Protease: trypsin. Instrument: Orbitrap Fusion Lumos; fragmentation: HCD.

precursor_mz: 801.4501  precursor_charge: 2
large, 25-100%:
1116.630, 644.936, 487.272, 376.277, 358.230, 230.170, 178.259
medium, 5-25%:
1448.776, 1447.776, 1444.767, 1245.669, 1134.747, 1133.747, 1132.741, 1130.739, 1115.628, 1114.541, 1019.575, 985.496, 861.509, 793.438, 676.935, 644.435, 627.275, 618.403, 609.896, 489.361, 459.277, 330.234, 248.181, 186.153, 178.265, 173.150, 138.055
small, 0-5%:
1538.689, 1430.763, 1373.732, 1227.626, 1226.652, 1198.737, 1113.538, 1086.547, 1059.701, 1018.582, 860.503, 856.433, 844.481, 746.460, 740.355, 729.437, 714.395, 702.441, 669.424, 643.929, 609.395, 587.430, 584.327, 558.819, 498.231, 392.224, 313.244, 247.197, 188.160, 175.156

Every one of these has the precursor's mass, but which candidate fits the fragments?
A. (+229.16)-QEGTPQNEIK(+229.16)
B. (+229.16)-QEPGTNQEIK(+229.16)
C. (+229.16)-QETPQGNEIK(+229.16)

It's B: (+229.16)-QEPGTNQEIK(+229.16). Matching b and y ions: 8 for A, 12 for B and 7 for C.

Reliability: 0.99
Fragment ions: intact tag at 230.170 | a1 at 330.234 | b1 at 358.230 | y1 at 376.277 | a2 at 459.277 | b2 at 487.272 | y2 at 489.361 | internal PGTNQ at 498.231 | b3 at 584.327 | y3 at 618.403 | internal PGTNQE at 627.275 | y4-17 at 729.437 | y4 at 746.460 | b6 at 856.433 | y5 at 860.503 | y7 at 1018.582 | b8 at 1113.538 | y8 at 1115.628 | y9-18 at 1226.652